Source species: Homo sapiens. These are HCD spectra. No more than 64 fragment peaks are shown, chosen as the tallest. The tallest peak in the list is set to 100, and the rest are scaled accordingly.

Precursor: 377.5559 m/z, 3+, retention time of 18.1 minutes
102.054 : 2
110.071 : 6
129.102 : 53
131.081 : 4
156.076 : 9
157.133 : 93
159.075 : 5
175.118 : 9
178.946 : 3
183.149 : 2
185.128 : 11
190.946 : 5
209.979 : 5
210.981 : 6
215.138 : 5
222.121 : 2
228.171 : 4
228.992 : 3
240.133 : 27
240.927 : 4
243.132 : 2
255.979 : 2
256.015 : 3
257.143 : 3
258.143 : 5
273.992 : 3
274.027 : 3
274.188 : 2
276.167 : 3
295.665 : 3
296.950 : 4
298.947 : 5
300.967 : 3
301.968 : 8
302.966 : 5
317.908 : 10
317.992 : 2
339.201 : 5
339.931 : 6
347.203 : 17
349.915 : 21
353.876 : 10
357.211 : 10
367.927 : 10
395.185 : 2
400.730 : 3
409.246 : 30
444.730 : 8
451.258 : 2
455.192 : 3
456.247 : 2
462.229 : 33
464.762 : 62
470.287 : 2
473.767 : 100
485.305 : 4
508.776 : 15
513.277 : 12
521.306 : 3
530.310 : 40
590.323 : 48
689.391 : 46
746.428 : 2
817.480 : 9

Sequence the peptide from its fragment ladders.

The precursor m/z of 377.5559 at charge 3+ translates to a neutral mass of 1129.646 Da.

y ions in order from the C-terminus, measured from water plus a proton (19.018):
y1 175.118: +156.100 = R
y2 276.167: +101.049 = T
y3 347.203: +71.036 = A
y4 462.229: +115.026 = D
y5 590.323: +128.094 = K
y6 689.391: +99.068 = V
y7 817.480: +128.089 = K
From the last y ion to the whole peptide (MH+): 313.17 = residues left unassigned

The steps fix [313.17 Da]KVKDATR, where a mass stands for residues that they leave open.

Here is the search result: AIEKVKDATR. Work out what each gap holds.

The gap of 313.17 is AIE, calculated 313.164.
Its calculated mass is 1129.646 Da, and the precursor gives 1129.646.

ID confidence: 99%
Fragment annotation:
mz,ion
102.054,E immonium
157.133,a2
175.118,y1
185.128,b2
215.138,int. IE-28
228.171,int. KV
240.133,int. EK-18
243.132,int. IE
258.143,int. EK
276.167,y2
295.665,y5^2
339.201,int. EKV-18
347.203,y3
353.876,y9^3
357.211,int. EKV
400.730,y7-17^2
409.246,y7^2
462.229,y4
464.762,y8-18^2
473.767,y8^2
485.305,int. EKVK
521.306,y9-18^2
530.310,y9^2
590.323,y5
689.391,y6
817.480,y7